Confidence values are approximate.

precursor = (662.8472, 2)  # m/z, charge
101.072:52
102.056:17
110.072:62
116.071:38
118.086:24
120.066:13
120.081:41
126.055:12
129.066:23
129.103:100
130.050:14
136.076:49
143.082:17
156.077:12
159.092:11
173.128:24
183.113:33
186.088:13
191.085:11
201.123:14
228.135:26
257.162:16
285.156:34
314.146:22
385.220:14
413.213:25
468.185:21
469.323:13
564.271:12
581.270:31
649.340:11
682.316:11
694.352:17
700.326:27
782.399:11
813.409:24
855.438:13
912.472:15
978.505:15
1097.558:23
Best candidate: GAVGGAVLGGHTDIT
Reliability: very strong
Runners-up: none close
Modified residues: none | Elemental formula: C56H93N17O20 | Theoretical neutral mass: 1323.6783 Da | Mass error: +1.2 ppm | Explained intensity: 41% | Backbone bonds with an ion: 7 of 14 | Protein match: Uncharacterized protein (HERILL_LOCUS8358, A0A7R8URQ8) | Species: Hermetia illucens | Residues the ladder does not order: G1-A2, G5-A6, G9-I14
Marked peaks: {"a2": 101.07, "y1-H2O": 102.06, "Imm-H": 110.07, "y1": 120.07, "b2": 129.07, "internal GGA": 186.09, "b3": 228.14, "a4": 257.16, "b4": 285.16, "a6": 385.22, "b6": 413.21, "y7-H2O": 682.32, "y7": 700.33, "y8": 813.41, "y9": 912.47, "y12": 1097.56}

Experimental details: The biological source of the sample is Hermetia illucens. No protease was added before measurement. Acquisition: HCD on Q Exactive HF-X.